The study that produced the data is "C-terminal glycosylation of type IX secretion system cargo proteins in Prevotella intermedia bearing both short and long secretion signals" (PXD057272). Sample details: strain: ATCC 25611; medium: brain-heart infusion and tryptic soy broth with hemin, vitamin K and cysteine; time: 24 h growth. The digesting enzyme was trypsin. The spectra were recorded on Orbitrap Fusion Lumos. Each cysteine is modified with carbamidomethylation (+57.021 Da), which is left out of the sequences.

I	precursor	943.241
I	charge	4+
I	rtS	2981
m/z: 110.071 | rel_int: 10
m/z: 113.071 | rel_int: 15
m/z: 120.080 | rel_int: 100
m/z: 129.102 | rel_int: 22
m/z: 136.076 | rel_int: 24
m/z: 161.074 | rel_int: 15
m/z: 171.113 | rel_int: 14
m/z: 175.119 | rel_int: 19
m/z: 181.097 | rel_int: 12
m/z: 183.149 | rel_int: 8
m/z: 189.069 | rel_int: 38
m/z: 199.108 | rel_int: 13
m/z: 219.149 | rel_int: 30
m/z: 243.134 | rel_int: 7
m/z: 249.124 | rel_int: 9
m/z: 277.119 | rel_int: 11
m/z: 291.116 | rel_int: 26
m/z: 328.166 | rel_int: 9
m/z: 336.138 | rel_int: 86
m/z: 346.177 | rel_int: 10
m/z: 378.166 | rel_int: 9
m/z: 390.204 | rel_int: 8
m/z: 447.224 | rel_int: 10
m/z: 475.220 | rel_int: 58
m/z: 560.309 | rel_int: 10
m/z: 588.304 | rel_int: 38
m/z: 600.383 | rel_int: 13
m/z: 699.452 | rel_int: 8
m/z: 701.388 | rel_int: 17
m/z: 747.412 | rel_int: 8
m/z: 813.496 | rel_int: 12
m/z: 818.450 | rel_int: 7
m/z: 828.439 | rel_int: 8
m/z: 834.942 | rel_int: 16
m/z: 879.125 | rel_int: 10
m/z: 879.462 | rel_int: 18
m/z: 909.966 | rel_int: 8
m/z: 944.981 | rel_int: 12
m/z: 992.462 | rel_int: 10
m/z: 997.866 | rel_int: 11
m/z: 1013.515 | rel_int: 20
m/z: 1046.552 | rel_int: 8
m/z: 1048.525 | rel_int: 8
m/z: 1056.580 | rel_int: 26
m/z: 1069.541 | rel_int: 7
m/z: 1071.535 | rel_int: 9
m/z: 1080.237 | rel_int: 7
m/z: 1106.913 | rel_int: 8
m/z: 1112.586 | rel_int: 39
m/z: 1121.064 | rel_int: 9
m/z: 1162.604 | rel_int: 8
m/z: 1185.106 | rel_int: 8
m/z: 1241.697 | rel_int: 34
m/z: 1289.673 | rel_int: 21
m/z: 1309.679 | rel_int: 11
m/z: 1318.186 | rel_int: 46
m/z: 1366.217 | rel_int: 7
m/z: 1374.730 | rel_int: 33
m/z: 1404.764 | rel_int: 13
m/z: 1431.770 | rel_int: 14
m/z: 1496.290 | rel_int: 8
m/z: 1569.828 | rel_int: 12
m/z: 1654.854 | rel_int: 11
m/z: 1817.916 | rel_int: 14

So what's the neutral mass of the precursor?
That works out to 3768.935 Da: (m/z − 1.00728) × 4.

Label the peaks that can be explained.
175.12 y(1), 600.38 y(5), 699.45 y(6), 813.50 y(7), 1056.58 y(9), 1241.70 y(11), 1404.76 y(12), 1654.85 y(14), 1817.92 y(15), 944.98 y(16)++, 1013.52 y(17)++, 1318.19 y(23)++, 879.13 y(23)+++, 1374.73 y(24)++, 1046.55 y(27)+++, 1080.24 y(28)+++, 1112.59 y(29)+++, 189.07 b(2), 336.14 b(3), 1309.68 y(23)-NH3++, 1366.22 y(24)-NH3++, 161.07 a(2), 171.11 internal IG, 181.10 internal PT-H2O, 199.11 internal PT, 243.13 internal EI, 249.12 internal TF, 277.12 internal FE, 328.17 internal PTF-H2O, 346.18 internal PTF, 378.17 internal TFE, 390.20 internal FEI, 475.22 internal PTFE, 588.30 internal PTFEI, 701.39 internal PTFEII, 110.07 immonium H, 120.08 immonium F, 136.08 immonium Y, 879.46 y(23)+++ M+1

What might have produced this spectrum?
1) GMFVPTFEIIGPIKVDHAYSYYGKNENVAQLLR, very strong, 99%

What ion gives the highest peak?
m/z 120.080: immonium F, the immonium ion of phenylalanine.

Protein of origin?
Peptidase M6 (CUB97_03000, A0A2M8M7Z6), residues 204 to 236; the same sequence is also encoded elsewhere (other genes: 13).

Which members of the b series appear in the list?
b2 and b3.